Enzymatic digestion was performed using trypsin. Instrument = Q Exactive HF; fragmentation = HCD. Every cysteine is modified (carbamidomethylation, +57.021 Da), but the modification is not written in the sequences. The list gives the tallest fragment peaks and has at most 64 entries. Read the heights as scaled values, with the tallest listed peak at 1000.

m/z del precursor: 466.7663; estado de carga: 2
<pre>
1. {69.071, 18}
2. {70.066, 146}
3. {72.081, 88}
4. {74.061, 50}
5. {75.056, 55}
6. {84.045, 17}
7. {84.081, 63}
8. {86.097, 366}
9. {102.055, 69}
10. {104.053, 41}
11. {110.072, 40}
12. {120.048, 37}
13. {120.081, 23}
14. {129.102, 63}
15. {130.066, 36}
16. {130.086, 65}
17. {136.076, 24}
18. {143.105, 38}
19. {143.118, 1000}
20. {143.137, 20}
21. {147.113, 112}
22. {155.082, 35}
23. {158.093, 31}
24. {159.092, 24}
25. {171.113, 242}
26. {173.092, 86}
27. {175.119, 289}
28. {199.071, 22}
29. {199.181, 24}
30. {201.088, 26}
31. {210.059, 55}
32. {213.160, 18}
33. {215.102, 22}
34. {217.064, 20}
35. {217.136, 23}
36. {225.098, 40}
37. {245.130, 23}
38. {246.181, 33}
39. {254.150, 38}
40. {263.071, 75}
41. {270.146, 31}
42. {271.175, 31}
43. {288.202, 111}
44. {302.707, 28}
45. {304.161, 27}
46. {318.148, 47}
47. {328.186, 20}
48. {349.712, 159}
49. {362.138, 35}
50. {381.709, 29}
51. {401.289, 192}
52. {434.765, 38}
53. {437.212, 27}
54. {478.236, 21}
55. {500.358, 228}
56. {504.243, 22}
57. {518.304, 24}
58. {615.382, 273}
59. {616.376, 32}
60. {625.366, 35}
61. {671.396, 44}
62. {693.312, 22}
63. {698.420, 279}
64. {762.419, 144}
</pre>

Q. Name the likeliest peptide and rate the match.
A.
1) GIM(ox)DVLIR	high, 99%

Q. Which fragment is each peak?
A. 72.081: Imm-V; 86.097: Imm-L/I; 104.053: Imm-M; 143.118: a2; 158.093: y1-NH3; 171.113: b2; 175.119: y1; 213.160: int VL; 215.102: int DV; 254.150: b3-CH4SO; 263.071: int M(ox)D; 271.175: y2-NH3; 288.202: y2; 318.148: b3; 328.186: int DVL; 349.712: y6-CH4SO^2; 362.138: int M(ox)DV; 381.709: y6^2; 401.289: y3; 434.765: precursor-CH4SO^2; 500.358: y4; 615.382: y5; 698.420: y6-CH4SO; 762.419: y6

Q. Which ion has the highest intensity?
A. m/z 143.118 = a2; the first 2 residues (GI), charge 1+, minus CO.

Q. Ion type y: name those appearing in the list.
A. y1, y2, y3, y4, y5 and y6.

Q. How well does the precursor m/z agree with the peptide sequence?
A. Error +2.1 ppm vs. calculated m/z 466.7653.